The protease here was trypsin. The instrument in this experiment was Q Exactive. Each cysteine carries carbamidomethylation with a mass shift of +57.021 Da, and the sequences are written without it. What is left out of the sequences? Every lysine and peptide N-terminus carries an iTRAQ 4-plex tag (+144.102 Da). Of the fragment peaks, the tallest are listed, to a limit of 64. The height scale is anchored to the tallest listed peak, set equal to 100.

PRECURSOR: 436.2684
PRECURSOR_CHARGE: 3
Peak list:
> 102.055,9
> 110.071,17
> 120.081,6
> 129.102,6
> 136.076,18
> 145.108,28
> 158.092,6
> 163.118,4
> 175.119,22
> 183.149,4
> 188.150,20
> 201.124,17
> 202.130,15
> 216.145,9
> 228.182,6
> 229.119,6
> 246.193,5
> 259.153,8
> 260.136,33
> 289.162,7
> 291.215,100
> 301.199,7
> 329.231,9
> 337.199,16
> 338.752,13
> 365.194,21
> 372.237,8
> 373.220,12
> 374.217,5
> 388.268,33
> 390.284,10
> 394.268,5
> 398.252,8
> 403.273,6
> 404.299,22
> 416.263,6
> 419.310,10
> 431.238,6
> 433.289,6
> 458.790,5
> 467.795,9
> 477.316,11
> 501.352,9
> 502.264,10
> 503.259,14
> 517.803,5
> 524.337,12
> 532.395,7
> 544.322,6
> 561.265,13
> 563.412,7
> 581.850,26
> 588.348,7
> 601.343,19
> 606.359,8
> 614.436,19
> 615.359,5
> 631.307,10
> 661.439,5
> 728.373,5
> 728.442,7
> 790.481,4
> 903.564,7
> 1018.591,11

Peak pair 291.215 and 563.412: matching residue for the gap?
Gap of 272.197 observed, consistent with residue mass 272.197 for lysine (K) with an iTRAQ 4-plex tag.

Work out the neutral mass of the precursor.
1305.783 Da [(m/z − 1.00728) × 3].

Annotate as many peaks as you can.
291.215,y1
563.412,y2
338.752,y3 2+
403.273,y4 2+
467.795,y5 2+
524.337,y6 2+
260.136,b1
373.220,b2
502.264,b3
631.307,b4
394.268,y4-H2O 2+
458.790,y5-H2O 2+
102.055,imm(E)
145.108,intact tag

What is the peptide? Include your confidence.
DLEELKK, 98%

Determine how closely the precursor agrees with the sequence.
m/z (calc) = 436.2696; error = -2.7 ppm.